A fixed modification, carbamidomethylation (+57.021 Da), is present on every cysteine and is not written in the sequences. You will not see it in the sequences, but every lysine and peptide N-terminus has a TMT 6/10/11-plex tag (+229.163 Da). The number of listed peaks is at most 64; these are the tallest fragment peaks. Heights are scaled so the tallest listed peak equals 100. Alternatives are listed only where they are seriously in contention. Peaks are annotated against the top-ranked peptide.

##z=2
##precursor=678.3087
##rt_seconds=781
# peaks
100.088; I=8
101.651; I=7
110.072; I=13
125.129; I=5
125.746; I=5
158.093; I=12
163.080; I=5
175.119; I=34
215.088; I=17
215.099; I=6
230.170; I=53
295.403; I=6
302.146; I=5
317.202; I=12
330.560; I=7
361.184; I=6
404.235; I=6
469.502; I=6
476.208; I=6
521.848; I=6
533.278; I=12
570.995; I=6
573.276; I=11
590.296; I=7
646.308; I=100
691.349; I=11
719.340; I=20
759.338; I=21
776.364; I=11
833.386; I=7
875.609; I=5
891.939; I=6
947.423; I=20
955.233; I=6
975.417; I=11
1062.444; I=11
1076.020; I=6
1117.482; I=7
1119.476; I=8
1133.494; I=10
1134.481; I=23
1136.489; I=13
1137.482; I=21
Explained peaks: 175.119 y1 +R; 317.202 b1 +S; 404.235 b2 +S; 533.278 b3 +E; 590.296 b4 +G; 719.340 b5 +E; 776.364 b6 +G; 833.386 b7 +G; 947.423 b8 +N; 158.093 y1-NH3; 573.276 y6-CH4SO; 759.338 y8-CH4SO; 975.417 y10-CH4SO; 691.349 a5; 646.308 precursor-CH4SO++; 230.170 tag ion
Suggested sequence: SSEGEGGNSM[Oxidation]R
P(correct): 99%
Elemental formula: C48[13C]4H87N16[15N]O23S
Precursor mass error: +3.1 ppm
Cleavages seen: 9 of 10
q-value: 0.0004
Protein: 55 kDa erythrocyte membrane protein (Mpp1, P70290)
Protein positions: 5-15
Order not fixed by the main ion series: S9-M10

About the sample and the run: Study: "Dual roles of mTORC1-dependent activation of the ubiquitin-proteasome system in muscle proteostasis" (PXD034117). Derived from Mus musculus. Conditions of this sample: material: skeletal muscle. The peptides result from digestion with trypsin. The experiment used Q Exactive HF as its mass spectrometer.